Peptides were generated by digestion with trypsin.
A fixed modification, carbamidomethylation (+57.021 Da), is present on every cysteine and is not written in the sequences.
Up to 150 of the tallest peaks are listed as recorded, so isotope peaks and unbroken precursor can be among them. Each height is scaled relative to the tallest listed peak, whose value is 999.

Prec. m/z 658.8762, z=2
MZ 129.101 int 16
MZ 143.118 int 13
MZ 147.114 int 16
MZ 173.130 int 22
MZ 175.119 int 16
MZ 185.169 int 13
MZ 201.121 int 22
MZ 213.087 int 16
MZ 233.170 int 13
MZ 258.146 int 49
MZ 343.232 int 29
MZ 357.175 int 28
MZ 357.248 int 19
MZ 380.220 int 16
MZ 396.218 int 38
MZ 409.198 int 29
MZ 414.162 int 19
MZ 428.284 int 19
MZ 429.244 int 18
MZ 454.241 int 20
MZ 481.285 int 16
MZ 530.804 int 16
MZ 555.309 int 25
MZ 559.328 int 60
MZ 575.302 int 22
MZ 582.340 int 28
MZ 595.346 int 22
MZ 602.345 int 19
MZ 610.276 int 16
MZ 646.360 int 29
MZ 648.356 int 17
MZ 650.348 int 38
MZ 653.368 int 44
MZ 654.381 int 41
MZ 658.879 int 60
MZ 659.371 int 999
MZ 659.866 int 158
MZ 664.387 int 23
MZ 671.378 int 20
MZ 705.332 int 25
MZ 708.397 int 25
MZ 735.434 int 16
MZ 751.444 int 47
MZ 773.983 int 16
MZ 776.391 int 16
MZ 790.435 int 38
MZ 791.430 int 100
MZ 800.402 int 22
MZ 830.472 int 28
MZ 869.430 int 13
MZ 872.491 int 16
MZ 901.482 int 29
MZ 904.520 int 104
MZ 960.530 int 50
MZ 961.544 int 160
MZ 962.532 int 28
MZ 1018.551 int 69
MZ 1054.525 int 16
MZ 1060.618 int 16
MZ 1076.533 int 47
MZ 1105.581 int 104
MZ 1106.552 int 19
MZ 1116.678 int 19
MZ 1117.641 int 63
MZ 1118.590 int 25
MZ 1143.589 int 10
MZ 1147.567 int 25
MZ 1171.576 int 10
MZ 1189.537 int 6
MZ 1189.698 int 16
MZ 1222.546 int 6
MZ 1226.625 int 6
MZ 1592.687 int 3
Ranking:
1) SIGVGLHAFFIR (very high)
Chemical formula: C63H97N17O14 | Calculated monoisotopic mass: 1315.7401 Da | Precursor error: -1.7 ppm | Share of listed intensity explained: 13% | Cleavages seen: 7 of 11 | Precursor neutral mass: 1315.738 Da | Residues whose order the peaks leave open: S1-I2, G5-L6, F9-I11
Marked peaks: a_2 173.13, y_1 175.12, b_2 201.12, b_3 258.15, b_5-H2O 396.22, y_4 582.34, b_7-H2O 646.36, y_5 653.37, precursor^2+ 658.88, b_7 664.39, y_6 790.44, y_8 960.53
Apparently also in the isolation window: DPSGGPVSLDFVK, charge 2, m/z 659.34; its peaks: y_1 147.11, b_2 213.09, b_5 414.16, y_6 708.40, y_10 1018.55, y_11 1105.58